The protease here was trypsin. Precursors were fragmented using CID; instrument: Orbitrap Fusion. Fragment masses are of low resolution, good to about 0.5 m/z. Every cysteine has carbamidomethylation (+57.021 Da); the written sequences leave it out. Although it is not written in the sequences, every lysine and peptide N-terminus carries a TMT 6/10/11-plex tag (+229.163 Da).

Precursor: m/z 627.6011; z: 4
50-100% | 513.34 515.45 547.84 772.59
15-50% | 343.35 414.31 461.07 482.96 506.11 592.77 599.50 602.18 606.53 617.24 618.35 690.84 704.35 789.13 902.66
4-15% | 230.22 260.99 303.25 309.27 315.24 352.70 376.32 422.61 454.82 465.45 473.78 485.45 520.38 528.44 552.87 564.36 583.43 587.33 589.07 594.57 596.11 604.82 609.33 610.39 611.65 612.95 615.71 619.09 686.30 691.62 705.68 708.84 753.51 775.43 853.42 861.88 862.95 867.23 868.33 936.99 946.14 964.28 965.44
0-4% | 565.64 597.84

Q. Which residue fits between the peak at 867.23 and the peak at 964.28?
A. Difference 97.05, in line with proline (P) (residue mass 97.05).

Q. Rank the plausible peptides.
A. AHIKFPIDYPYSPPTFR - confident

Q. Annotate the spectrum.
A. [(520.38, "y4"), (617.24, "y5"), (309.27, "y5²⁺"), (704.35, "y6"), (867.23, "y7"), (964.28, "y8"), (482.96, "y8²⁺"), (564.36, "y9²⁺"), (528.44, "b5²⁺"), (461.07, "b8³⁺"), (772.59, "b9²⁺"), (515.45, "b9³⁺"), (547.84, "b10³⁺"), (902.66, "b11²⁺"), (602.18, "b11³⁺"), (946.14, "b12²⁺"), (686.30, "y6-H2O"), (473.78, "y8-H2O²⁺"), (612.95, "y10-H2O²⁺"), (690.84, "b8²⁺ or y15³⁺"), (868.33, "y7+i"), (965.44, "y8+i")]

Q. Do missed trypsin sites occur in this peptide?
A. Missed cleavages: 1; C-terminal to K4.